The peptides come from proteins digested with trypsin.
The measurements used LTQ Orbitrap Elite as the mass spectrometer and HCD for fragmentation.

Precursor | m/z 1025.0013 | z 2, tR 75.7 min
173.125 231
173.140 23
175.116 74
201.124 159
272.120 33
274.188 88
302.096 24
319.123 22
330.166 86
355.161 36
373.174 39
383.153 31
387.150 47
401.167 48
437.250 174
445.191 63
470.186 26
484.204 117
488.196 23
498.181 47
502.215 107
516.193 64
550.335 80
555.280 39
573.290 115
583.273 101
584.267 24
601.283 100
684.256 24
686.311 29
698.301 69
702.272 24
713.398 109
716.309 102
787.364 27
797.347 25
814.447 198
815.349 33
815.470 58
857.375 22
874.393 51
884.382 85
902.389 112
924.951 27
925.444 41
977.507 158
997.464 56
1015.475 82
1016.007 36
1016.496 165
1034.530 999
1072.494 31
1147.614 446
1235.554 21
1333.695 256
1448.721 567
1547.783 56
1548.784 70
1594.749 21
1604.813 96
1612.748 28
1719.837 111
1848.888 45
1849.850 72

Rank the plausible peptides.
SIEDGVDWLGYTYLYVR (almost certain)

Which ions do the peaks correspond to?
1034.530 [y8], 1448.721 [y11], 1147.614 [y9], 1333.695 [y10], 814.447 [y6], 437.250 [y3], 1016.496 [precursor-NH3^2+], 201.124 [b2], 977.507 [y7], 484.204 [b5-H2O], 573.290 [a6], 902.389 [b8], 1719.837 [y14], 713.398 [y5], 502.215 [b5], 716.309 [b7], 583.273 [b6-H2O], 601.283 [b6], 1604.813 [y13], 274.188 [y2], 330.166 [b3], 884.382 [b8-H2O], 1015.475 [b9], 550.335 [y4], 1548.784 [y12 M+1], 698.301 [b7-H2O], 445.191 [b4], 997.464 [b9-H2O], 1547.783 [y12], 874.393 [a8], 401.167 [int. EDGV], 387.150 [int. DGVD], 1848.888 [y15], 1072.494 [b10], 1612.748 [b14], 924.951 [y15^2+], 302.096 [int. EDG], 1235.554 [b11], 1594.749 [b14-H2O]

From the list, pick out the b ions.
b2, b3, b4, b5, b6, b7, b8, b9, b10, b11 and b14.